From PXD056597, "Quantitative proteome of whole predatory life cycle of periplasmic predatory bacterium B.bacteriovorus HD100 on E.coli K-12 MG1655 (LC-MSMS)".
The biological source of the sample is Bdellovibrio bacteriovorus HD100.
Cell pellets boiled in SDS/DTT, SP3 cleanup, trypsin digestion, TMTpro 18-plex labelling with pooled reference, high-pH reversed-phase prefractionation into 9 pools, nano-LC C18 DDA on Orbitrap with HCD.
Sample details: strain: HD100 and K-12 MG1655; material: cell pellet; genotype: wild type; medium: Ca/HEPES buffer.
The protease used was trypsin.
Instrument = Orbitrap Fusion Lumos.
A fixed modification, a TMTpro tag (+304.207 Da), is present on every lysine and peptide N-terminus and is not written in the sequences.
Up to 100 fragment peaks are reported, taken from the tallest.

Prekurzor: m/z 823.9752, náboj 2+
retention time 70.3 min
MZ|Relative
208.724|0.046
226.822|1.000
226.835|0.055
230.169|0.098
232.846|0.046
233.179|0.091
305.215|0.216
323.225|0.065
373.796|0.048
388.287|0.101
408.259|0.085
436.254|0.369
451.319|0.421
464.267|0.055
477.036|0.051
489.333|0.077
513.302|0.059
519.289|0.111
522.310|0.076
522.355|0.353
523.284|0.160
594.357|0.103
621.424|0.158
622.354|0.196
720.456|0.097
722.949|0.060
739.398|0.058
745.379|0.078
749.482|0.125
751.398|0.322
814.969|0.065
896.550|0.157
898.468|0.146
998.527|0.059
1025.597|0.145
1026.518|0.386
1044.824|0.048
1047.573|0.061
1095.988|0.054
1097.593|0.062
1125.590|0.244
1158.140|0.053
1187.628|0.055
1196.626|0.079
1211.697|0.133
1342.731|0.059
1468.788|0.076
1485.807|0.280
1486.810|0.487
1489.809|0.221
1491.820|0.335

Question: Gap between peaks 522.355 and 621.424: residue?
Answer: The observed gap, 99.069, agrees with the residue mass of valine (V), 99.068.

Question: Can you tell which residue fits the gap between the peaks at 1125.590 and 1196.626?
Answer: For a gap of 71.036, the match is alanine (A), with residue mass 71.037.

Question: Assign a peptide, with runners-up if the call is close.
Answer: MSVEFQVAK [near certain]

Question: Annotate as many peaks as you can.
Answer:
mz,ion
451.32,y1 +K
522.36,y2 +A
621.42,y3 +V
749.48,y4 +Q
896.55,y5 +F
1025.60,y6 +E
513.30,y6++
1211.70,y8 +SV
436.25,b1 +M
523.28,b2 +S
622.35,b3 +V
751.40,b4 +E
898.47,b5 +F
1026.52,b6 +Q
1125.59,b7 +V
1196.63,b8 +A
408.26,a1
594.36,a3
998.53,a6
1097.59,a7
814.97,prec-H2O++
305.22,intact tag